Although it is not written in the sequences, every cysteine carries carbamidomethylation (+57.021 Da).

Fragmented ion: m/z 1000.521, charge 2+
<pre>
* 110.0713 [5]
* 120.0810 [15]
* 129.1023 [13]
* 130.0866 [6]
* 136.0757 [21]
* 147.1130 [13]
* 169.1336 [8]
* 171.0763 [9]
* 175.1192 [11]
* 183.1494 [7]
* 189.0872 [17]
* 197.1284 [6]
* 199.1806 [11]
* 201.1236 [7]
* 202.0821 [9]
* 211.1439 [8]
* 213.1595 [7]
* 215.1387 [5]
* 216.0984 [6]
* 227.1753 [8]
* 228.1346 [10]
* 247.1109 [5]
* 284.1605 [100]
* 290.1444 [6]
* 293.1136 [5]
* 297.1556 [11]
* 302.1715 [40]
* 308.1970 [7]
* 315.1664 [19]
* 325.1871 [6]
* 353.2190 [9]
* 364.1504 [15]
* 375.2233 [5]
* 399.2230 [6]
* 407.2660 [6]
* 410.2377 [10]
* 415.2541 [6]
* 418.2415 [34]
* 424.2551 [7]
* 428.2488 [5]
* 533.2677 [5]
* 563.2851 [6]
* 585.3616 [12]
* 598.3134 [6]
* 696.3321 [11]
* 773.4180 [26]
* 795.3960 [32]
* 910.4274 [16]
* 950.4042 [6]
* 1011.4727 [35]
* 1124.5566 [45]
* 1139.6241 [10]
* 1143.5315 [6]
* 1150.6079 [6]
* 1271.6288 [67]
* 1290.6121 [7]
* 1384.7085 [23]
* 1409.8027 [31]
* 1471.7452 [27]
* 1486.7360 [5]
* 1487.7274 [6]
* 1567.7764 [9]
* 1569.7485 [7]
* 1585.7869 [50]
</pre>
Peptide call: STLINSLFLTDVYDRDK
Certainty: 0.99
Modified residues: none; Chemical formula: C89H142N22O30; Intensity explained: 72%; Observed mass: 1999.027 Da
Identified fragments:
284.1605  b3-H2O+
1271.6288  y10+
1585.7869  y13+
1124.5566  y9+
302.1715  b3+
1011.4727  y8+
418.2415  y3+
795.3960  y6+
1471.7452  y12+
1384.7085  y11+
136.0757  Y immonium
315.1664  internal-INS
189.0872  b2+
910.4274  y7+
120.0810  F immonium
129.1023  y1-H2O+
147.1130  y1+
696.3321  y5+
199.1806  internal-LI-CO
297.1556  internal-INS-H2O
228.1346  internal-IN
1567.7764  y13-H2O+
171.0763  b2-H2O+
202.0821  internal-NS
227.1753  internal-LI
201.1236  internal-SL
197.1284  internal-TL-H2O
415.2541  b4+
130.0866  y1-NH3+
428.2488  internal-LINS
215.1387  internal-TL
533.2677  y4+

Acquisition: The study covers Spodoptera frugiperda and Trichoplusia ni. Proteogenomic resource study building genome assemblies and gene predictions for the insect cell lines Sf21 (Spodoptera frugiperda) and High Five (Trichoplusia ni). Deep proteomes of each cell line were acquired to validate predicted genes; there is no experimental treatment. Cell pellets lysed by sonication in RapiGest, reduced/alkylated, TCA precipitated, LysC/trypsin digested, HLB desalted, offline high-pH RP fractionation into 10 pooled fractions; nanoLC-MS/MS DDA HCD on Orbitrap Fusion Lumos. Conditions of this sample: strain: Sf21; material: cells; extract: tryptic peptides, high pH reversed-phase prefractionated; method: MaxQuant Andromeda peak list, HCD FTMS. Digest: trypsin. Charge deconvolution was applied to those fragments whose charge was readable.